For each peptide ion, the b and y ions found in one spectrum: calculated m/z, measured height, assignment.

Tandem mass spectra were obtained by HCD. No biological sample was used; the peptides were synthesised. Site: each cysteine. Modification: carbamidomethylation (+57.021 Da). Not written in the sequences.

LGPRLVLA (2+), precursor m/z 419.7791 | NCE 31
1) (171.113, 5) [b2]
2) (203.139, 17) [y2]
3) (318.713, 3) [b6(2+)]
4) (424.267, 6) [b4]
5) (537.351, 16) [b5]
6) (636.419, 100) [b6]
7) (668.445, 16) [y6]
8) (725.467, 22) [y7]
9) (749.503, 20) [b7]

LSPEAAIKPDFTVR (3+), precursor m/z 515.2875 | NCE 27
1) (201.123, 17) [b2]
2) (367.695, 14) [y6(2+)]
3) (431.743, 5) [y7(2+)]
4) (454.266, 5) [b9(2+)]
5) (522.303, 7) [y4]
6) (523.803, 7) [y9(2+)]
7) (559.322, 48) [y10(2+)]
8) (623.843, 29) [y11(2+)]
9) (672.370, 100) [y12(2+)]
10) (715.886, 19) [y13(2+)]
11) (734.383, 26) [y6]
12) (862.478, 7) [y7]
13) (975.562, 2) [y8]

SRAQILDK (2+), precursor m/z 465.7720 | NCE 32
1) (147.113, 54) [y1]
2) (262.140, 71) [y2]
3) (375.224, 20) [y3]
4) (443.236, 65) [b4]
5) (556.320, 100) [b5]
6) (669.404, 56) [b6]
7) (687.404, 9) [y6]
8) (784.431, 76) [b7]